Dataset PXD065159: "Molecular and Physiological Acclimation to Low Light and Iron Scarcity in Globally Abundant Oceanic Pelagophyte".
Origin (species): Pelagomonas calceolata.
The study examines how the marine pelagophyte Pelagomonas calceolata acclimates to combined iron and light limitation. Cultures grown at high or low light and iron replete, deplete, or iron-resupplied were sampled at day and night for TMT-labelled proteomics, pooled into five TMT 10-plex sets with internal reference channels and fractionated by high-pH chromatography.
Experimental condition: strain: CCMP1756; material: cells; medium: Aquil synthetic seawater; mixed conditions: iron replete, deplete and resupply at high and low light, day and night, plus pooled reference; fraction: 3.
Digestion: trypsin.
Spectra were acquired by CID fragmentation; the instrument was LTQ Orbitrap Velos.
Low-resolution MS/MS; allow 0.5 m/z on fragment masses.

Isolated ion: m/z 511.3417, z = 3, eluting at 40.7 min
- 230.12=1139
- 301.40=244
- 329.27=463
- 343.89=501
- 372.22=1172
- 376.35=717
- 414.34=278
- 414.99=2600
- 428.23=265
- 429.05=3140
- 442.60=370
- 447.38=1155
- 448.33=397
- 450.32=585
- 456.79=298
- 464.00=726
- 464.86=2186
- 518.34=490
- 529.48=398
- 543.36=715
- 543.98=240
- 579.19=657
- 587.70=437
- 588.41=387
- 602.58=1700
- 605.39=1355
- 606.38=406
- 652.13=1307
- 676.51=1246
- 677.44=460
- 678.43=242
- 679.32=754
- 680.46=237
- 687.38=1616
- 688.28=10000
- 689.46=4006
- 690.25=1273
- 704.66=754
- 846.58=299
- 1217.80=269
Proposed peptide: (tmt)-VK(tmt)GLASAAK(tmt) (0.99)
Chemical formula: C61[13C]12H129N14[15N]3O17; Calculated monoisotopic mass: 1531.0066 Da; Bonds covered: 8 of 8; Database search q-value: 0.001; Protein's organism: Pelagomonas calceolata; Observed mass: 1531.003 Da; Residues the ladder does not order: none
Peaks accounted for: {"a1+": 301.40, "b1+": 329.27, "b2++": 343.89, "b3++": 372.22, "y1+": 376.35, "y7-H2O++": 414.99, "b4++": 429.05, "y2+": 447.38, "y2+ M+1": 448.33, "y3+": 518.34, "b7++": 543.36, "b8++": 579.19, "y4-NH3+": 588.41, "y8++": 602.58, "y4+": 605.39, "y4+ M+1": 606.38, "y5+": 676.51, "y5+ M+1": 677.44, "y7+": 846.58}